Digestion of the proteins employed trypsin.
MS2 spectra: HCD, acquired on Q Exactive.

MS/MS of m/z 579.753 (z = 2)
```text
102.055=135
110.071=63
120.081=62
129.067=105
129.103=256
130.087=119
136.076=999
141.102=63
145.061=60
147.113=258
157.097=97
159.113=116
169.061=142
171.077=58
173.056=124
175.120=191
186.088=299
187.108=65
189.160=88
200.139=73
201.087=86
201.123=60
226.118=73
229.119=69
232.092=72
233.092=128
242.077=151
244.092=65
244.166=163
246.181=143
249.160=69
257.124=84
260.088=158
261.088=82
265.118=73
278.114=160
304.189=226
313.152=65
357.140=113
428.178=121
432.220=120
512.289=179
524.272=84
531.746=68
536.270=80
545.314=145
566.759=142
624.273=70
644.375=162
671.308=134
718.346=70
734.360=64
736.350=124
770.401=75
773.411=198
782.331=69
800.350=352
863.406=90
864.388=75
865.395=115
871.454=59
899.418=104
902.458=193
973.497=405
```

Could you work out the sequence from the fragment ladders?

The neutral mass calculated from the precursor m/z 579.753 and charge 2+ is 1157.491 Da.

y series, read from the C-terminus, beginning at water plus a proton (19.018):
y1 147.113: +128.095 = K
y2 246.181: +99.068 = V
y4 524.272: +278.091 = a gap (could be D + Y, or F + M, or M + M(+15.99), in either order)
y5 671.308: +147.036 = M(+15.99)
y6 800.350: +129.042 = E
y7 899.418: +99.068 = V
Difference between MH+ and the last y ion: 259.08 = a gap (could be C(+57.02) + V, or M + Q, in either order)

b ions: N-terminus first, starting mass one proton (1.007):
b2 173.056: +172.049 = a gap (could be D + G, in either order)
b3 260.088: +87.032 = S

So far the sequence reads (172.049 Da)SVEM[+15.9949](278.091 Da)VK, with masses in place of the unread parts.

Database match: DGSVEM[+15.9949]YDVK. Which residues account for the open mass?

- DG: calculated 172.048, observed 172.049
- YD: calculated 278.090, observed 278.091
Calculated mass 1157.491 Da; observed 1157.491 Da.

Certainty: firm, 99%
Peak labels: immonium E (102.055); y1-H2O (129.103); y1-NH3 (130.087); immonium Y (136.076); a2 (145.061); y1 (147.113); b2 (173.056); a3 (232.092); b3-H2O (242.077); y2 (246.181); b3 (260.088); y4 (524.272); y5 (671.308); y6-CH4SO (736.350); y6 (800.350); y7 (899.418)